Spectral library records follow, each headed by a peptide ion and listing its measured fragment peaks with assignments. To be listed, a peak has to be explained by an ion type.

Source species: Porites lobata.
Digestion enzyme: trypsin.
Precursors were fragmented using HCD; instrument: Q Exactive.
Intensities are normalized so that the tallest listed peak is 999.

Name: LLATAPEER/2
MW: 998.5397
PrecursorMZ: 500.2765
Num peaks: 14
70.066 355 Imm-P
84.045 55 Imm-E-18
86.097 999 Imm-L/I
175.119 168 y(1)
199.181 627 a(2)
227.175 308 b(2)
265.632 53 y(4)^2
287.135 45 y(2)-17
298.213 52 b(3)
304.162 82 y(2)
530.257 155 y(4)
601.295 81 y(5)
702.341 143 y(6)
773.378 344 y(7)
Confidence in the match: firm, 99%

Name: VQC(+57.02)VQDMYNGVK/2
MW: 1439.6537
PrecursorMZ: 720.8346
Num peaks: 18
129.102 999 y(1)-18
130.086 133 y(1)-17
133.043 116 Imm-C(cam)
136.076 231 Imm-Y
147.113 300 y(1)
211.108 290 b(2)-17
228.134 672 b(2)
246.181 238 y(2)
388.165 310 b(3)
417.245 118 y(4)
580.310 114 y(5)
662.295 127 y(11)-18^2
711.349 125 y(6)
826.376 210 y(7)
937.409 167 y(8)-17
954.431 256 y(8)
1053.502 170 y(9)
1213.534 365 y(10)
Confidence in the match: firm, 99%